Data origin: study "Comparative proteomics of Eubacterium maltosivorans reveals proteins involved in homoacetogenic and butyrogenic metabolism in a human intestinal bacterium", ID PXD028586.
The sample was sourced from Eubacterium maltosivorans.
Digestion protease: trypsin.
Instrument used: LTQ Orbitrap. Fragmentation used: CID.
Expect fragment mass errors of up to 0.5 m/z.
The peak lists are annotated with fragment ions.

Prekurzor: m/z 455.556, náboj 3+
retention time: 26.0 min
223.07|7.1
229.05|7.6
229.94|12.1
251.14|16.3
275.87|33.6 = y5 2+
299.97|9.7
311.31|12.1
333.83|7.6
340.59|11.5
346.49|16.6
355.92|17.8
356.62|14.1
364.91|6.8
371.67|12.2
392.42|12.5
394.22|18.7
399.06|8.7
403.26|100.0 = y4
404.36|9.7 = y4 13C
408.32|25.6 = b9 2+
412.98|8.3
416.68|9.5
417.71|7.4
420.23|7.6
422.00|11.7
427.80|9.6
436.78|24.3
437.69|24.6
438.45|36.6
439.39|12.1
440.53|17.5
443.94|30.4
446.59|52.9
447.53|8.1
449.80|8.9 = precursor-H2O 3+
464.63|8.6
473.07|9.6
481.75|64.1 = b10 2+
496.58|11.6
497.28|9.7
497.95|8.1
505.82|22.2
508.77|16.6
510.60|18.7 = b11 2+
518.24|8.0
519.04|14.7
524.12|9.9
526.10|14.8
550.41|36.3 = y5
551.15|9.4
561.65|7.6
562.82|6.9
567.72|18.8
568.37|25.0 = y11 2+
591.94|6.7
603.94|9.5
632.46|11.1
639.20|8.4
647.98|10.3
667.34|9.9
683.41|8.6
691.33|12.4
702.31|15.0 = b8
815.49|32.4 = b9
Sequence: GGDKGETGLFGGNR, 90%
Elemental formula: C56H89N19O21; Intensity explained: 34%; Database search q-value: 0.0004; Organism: Eubacterium maltosivorans; Neutral mass: 1363.646 Da; Order not fixed by the main ion series: G1-D3, K4-G8, G12-R14